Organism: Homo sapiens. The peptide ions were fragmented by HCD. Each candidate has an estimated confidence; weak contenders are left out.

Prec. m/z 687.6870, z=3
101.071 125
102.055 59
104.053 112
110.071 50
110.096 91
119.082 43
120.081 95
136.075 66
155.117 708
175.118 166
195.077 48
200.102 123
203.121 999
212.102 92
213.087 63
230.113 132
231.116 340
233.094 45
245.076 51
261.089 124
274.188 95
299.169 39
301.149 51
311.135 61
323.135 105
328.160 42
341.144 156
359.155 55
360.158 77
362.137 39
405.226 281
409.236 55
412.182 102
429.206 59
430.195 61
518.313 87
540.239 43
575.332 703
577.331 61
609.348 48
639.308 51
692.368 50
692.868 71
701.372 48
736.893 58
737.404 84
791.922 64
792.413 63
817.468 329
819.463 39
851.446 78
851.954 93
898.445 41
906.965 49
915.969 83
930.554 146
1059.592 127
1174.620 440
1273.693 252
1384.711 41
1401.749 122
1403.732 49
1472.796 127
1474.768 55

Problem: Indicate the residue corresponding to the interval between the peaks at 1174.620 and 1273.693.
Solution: Spacing 99.073 -> valine (V), residue mass 99.068.

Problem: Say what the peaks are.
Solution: 101.071 immonium Q, 102.055 immonium E, 104.053 immonium M, 200.102 internal-QA, 203.121 a2, 212.102 internal-TQ-H2O, 230.113 internal-TQ, 231.116 b2, 233.094 internal-ME-CO, 245.076 internal-DE, 261.089 internal-ME, 299.169 internal-AQV, 301.149 internal-TQA, 328.160 internal-QAQ, 341.144 internal-ETQ-H2O, 359.155 internal-ETQ, 360.158 b3, 362.137 internal-MET, 409.236 y7++, 429.206 internal-TQAQ, 430.195 internal-ETQA, 692.368 y12-H2O++, 692.868 y12-NH3++, 701.372 y12++, 736.893 y13++, 791.922 y14-H2O++, 792.413 y14-NH3++, 817.468 y7, 851.446 y15++, 851.954 y15++ 13C, 906.965 y16-H2O++, 915.969 y16++, 930.554 y8, 1059.592 y9, 1174.620 y10, 1273.693 y11, 1384.711 y12-NH3, 1401.749 y12, 1472.796 y13

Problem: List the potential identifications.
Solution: VMETQAQVDELKGIMVRN
P(correct): 0.99